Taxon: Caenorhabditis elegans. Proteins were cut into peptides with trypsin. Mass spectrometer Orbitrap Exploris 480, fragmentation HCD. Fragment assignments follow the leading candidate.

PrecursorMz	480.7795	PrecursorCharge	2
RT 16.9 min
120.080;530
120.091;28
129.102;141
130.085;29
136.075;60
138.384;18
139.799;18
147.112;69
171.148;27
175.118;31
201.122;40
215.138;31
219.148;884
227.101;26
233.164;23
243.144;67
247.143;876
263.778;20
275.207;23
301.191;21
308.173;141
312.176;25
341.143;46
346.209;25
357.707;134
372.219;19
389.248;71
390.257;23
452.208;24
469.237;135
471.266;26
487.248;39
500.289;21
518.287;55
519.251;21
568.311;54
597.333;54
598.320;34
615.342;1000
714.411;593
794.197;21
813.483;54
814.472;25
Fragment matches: y1 at 147.11, y2 at 275.21, y3 at 389.25, y4 at 518.29, y5 at 615.34, y5²⁺ at 308.17, y6 at 714.41, y6²⁺ at 357.71, y7 at 813.48, b2 at 247.14, b3 at 346.21, y1-H2O at 129.10, y1-NH3 at 130.09, y3-NH3 at 372.22, y4-H2O at 500.29, y5-H2O at 597.33, y5-NH3 at 598.32, a2 at 219.15, int PE at 227.10, int NK at 243.14, int PEN at 341.14, int PENK at 469.24, immonium F at 120.08
Proposed peptide: FVVPENKK
Est. probability: 0.99
Runners-up: n/a
Modified residues: none
Formula: C45H73N11O12
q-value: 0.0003
Precursor neutral mass: 959.544 Da
Order taken from the database: none